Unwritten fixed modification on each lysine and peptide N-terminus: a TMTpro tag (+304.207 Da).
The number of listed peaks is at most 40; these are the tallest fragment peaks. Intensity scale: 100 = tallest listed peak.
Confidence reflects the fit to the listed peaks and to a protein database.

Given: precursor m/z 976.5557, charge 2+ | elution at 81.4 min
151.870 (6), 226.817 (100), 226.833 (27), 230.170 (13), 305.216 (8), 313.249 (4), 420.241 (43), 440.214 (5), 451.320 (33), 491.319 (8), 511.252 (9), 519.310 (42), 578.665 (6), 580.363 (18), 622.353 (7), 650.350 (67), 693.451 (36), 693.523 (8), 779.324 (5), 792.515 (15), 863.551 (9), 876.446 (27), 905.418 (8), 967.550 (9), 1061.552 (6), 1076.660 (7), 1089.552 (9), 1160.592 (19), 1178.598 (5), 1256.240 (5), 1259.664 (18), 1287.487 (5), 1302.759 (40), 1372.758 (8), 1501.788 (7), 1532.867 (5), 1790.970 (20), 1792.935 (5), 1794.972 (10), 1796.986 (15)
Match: DVMPEVNAVLEK, near certain, 99%
Modifications: only the fixed ones | Calculated mass: 1951.0945 Da | Precursor mass error: +1.2 ppm | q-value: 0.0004 | Residues whose order the peaks leave open: P4-E5, V6-N7
Peak annotations:
- y1, 451.320
- y2, 580.363
- y3, 693.451
- y4, 792.515
- y5, 863.551
- y7, 1076.660
- y9, 1302.759
- y11, 1532.867
- b1, 420.241
- b2, 519.310
- b3, 650.350
- b5, 876.446
- b7, 1089.552
- b8, 1160.592
- b9, 1259.664
- b10, 1372.758
- b11, 1501.788
- a2, 491.319
- a3, 622.353
- precursor-H2O²⁺, 967.550
- int(PEVN), 440.214
- int(PEVNA), 511.252
- tag ion, 305.216

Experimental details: Enzymatic digestion was performed using trypsin. These spectra were measured on Orbitrap Fusion Lumos.